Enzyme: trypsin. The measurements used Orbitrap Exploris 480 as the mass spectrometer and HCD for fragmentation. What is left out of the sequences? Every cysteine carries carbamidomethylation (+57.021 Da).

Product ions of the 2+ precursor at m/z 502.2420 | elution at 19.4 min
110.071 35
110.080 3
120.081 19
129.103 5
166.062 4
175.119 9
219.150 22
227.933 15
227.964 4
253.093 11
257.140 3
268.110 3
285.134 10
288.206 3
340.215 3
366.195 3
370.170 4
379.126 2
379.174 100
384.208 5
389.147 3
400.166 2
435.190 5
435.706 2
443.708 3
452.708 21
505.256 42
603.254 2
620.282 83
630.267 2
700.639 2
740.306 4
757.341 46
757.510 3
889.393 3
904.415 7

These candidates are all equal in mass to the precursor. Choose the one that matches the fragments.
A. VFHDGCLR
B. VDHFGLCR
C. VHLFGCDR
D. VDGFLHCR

The answer is A.

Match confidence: 0.99
Assigned peaks:
mz,ion
110.07,immonium H
120.08,immonium F
175.12,y1
219.15,a2
253.09,internal HD
257.14,internal FH-CO
285.13,internal FH
288.21,y2
366.20,b3-H2O
370.17,y6-H2O++
379.17,y6++
443.71,y7-H2O++
452.71,y7++
505.26,y4
603.25,y5-NH3
620.28,y5
757.34,y6
904.42,y7